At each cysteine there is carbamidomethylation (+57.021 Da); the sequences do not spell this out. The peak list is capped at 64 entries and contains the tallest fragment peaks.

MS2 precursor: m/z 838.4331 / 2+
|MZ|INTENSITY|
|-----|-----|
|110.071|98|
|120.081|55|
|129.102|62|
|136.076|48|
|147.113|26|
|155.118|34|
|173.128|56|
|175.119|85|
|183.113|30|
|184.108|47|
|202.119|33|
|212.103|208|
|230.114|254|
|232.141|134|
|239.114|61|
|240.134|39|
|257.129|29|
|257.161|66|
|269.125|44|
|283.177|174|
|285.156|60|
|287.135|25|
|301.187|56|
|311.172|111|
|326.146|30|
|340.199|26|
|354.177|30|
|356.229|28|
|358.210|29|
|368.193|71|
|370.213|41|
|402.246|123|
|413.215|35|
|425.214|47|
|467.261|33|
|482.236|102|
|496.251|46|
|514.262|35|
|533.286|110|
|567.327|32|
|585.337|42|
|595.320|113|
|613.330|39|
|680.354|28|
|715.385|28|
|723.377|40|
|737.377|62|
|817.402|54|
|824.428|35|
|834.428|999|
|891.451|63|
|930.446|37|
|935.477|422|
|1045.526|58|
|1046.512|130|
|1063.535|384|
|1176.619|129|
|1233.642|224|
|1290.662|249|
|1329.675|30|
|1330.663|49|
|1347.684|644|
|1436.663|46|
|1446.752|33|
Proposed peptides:
1. AGTVGGGLQTPGFMGIGR (confident)
Modified residues: none | Precursor mass error: +0.3 ppm | Cleavages seen: 14 of 17 | Measured neutral mass: 1674.852 Da | Specificity: one end was not made by the enzyme | Order taken from the database: A1-T3, G15-I16
Fragment ions:
| m/z | ion |
|---|---|
| 120.081 | imm F |
| 175.119 | y_1 |
| 202.119 | a_3 |
| 212.103 | b_3-H2O |
| 230.114 | b_3 |
| 232.141 | y_2 |
| 285.156 | int(GGGL) |
| 311.172 | b_4-H2O |
| 368.193 | b_5-H2O |
| 402.246 | y_4 |
| 425.214 | b_6-H2O |
| 482.236 | b_7-H2O |
| 533.286 | y_5 |
| 585.337 | a_8 |
| 595.320 | b_8-H2O |
| 613.330 | b_8 |
| 680.354 | y_6 |
| 723.377 | b_9-H2O |
| 737.377 | y_7 |
| 817.402 | y_8-NH3 |
| 824.428 | b_10-H2O |
| 834.428 | y_8 |
| 935.477 | y_9 |
| 1045.526 | y_10-H2O |
| 1046.512 | y_10-NH3 |
| 1063.535 | y_10 |
| 1176.619 | y_11 |
| 1233.642 | y_12 |
| 1290.662 | y_13 |
| 1329.675 | y_14-H2O |
| 1330.663 | y_14-NH3 |
| 1347.684 | y_14 |
| 1446.752 | y_15 |

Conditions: The proteins were cleaved with trypsin. Instrument: Orbitrap Exploris 480, HCD.